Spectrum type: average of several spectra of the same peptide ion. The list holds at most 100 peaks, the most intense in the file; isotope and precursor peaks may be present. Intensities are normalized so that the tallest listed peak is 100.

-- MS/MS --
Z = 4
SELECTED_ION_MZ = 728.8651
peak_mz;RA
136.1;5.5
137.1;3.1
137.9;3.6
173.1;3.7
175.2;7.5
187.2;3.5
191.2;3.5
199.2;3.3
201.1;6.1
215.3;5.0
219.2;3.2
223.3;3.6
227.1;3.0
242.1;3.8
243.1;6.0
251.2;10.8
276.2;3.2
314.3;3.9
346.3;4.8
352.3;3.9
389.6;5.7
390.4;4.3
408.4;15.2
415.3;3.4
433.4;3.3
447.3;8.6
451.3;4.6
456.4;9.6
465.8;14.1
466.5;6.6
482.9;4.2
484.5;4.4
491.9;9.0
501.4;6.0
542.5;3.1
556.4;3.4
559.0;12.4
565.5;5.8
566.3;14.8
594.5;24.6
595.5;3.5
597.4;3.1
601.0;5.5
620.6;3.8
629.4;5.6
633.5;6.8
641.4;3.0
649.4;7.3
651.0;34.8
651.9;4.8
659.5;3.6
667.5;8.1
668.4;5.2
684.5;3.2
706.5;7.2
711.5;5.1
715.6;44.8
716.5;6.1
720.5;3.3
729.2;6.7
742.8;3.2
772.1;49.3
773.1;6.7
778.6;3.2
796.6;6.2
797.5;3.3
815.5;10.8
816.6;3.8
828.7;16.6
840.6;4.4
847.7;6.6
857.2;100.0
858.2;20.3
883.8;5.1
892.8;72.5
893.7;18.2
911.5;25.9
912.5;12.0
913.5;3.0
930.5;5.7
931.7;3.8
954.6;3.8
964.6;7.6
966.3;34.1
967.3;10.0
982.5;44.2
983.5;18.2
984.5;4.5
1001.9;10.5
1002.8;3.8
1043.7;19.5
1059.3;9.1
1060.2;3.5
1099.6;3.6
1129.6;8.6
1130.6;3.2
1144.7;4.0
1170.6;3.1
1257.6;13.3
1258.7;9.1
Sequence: HLTVDTEDAFAGLLELAADDNAEGLRR [99%]
Chemical formula: C124H198N36O45
Theoretical neutral mass: 2911.4312 Da
Intensity explained: 66%
Backbone bonds with an ion: 20 of 26
Stretches of unproven order: H1-L2, A18-D19, N21-E23, G24-R26
Interpreted peaks: y1 (175.2), b2 (251.2), y2-NH3 (314.3), b3 (352.3), y7²⁺ (408.4), b4 (451.3), b8²⁺ (456.4), y8²⁺ (465.8), b9²⁺ (491.9), y4 (501.4), y10²⁺ (559.0), b5 (566.3), y11²⁺ (594.5), y12²⁺ (651.0), b6 (667.5), y6-NH3 (684.5), y13²⁺ (715.6), y14²⁺ (772.1), y7 (815.5), y7 M+1 (816.6), y15²⁺ (828.7), y16²⁺ (857.2), y17²⁺ (892.8), b8 (911.5), y8 (930.5), y8 M+1 (931.7), y18²⁺ (966.3), b9 (982.5), b9 M+1 (983.5), y19²⁺ (1001.9), y20²⁺ (1059.3), y10-NH3 (1099.6), b10 (1129.6), b10 M+1 (1130.6), y11-NH3 (1170.6), b12 (1257.6), b12 M+1 (1258.7)

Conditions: The sample was obtained from Zea mays. Peptide fragmentation: HCD. Expect fragment mass errors of up to 0.5 m/z.